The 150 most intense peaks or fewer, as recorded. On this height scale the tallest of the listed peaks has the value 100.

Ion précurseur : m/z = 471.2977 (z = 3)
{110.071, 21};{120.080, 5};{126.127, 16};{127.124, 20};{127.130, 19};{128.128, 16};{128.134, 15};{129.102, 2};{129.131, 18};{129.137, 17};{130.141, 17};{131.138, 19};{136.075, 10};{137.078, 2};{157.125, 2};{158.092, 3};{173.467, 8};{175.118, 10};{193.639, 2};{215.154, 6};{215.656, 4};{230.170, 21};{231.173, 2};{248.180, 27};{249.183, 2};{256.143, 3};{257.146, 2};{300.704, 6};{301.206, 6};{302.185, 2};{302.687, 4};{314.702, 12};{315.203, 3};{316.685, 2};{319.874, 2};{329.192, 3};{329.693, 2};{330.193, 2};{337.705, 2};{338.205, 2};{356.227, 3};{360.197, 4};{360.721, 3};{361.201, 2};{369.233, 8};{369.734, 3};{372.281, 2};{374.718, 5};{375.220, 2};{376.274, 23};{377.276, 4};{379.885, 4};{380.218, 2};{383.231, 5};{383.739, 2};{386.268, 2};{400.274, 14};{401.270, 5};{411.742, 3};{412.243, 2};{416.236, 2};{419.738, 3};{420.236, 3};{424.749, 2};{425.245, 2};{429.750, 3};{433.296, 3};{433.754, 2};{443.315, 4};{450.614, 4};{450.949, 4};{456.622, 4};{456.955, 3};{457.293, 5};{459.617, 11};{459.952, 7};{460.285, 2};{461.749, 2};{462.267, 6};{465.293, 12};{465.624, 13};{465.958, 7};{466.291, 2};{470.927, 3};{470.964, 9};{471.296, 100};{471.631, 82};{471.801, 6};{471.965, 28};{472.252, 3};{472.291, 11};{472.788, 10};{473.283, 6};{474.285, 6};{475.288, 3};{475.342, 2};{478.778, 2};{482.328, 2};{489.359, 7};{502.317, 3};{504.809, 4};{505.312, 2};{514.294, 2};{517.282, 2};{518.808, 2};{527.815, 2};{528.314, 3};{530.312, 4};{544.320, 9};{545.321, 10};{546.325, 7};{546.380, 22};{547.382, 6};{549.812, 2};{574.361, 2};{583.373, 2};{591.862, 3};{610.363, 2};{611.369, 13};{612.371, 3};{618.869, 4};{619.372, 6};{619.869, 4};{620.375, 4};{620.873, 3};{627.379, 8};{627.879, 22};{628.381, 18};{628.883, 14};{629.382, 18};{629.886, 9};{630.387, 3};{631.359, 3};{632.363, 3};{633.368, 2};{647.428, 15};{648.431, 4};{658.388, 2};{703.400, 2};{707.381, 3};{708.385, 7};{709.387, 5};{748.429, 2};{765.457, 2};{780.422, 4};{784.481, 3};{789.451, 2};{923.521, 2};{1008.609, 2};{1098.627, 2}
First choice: [TMT6plex]-RLEHTGIK[TMT6plex] 0.99
Mods: a TMT 6/10/11-plex tag on the N-terminus and a TMT 6/10/11-plex tag on K8; Chemical formula: C57[13C]8H112N16[15N]2O16; Mass error: -0.0 ppm; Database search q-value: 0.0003; Species: Chaetomium thermophilum
Identified fragments: 110.07 [immonium H] | 126.13 [tag reporter] | 127.12 [tag reporter] | 127.13 [tag reporter] | 128.13 [tag reporter] | 128.13 [tag reporter] | 129.13 [tag reporter] | 129.14 [tag reporter] | 130.14 [tag reporter] | 131.14 [tag reporter] | 193.64 [b1++] | 230.17 [cleaved tag] | 231.17 [cleaved tag M+1] | 314.70 [b3++] | 315.20 [b3++ M+1] | 374.72 [b4-NH3++] | 375.22 [b4-NH3++ M+1] | 376.27 [y1+] | 377.28 [y1+ M+1] | 383.23 [b4++] | 383.74 [y5-H2O++] | 386.27 [b1+] | 424.75 [b5-H2O++] | 425.25 [b5-NH3++] | 433.75 [b5++] | 462.27 [b6++] | 465.29 [p-H2O+++] | 465.62 [p-NH3+++] | 465.96 [p-NH3+++ M+1] | 466.29 [p-NH3+++ M+2] | 471.30 [p+++] | 471.63 [p+++ M+1] | 471.97 [p+++ M+2] | 482.33 [b2-NH3+] | 489.36 [y2+] | 504.81 [y7-H2O++] | 505.31 [y7-H2O++ M+1] | 518.81 [b7++] | 546.38 [y3+] | 547.38 [y3+ M+1] | 611.37 [b3-NH3+] | 612.37 [b3-NH3+ M+1] | 647.43 [y4+] | 648.43 [y4+ M+1] | 748.43 [b4-NH3+] | 765.46 [b4+] | 784.48 [y5+] | 923.52 [b6+] | 1008.61 [y7-H2O+]

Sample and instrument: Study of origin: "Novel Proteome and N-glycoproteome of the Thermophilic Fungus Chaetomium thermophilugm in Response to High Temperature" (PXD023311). The sample was obtained from Thermochaetoides thermophila. The sample: strain: CGMCC 3.17990; material: mycelium; medium: CCM medium; time: 3 days growth; temperature: 30, 50 and 55 °C mixed in one TMT set; fraction: 17. Enzymatic digestion was performed using trypsin. These are HCD spectra acquired on Q Exactive Plus.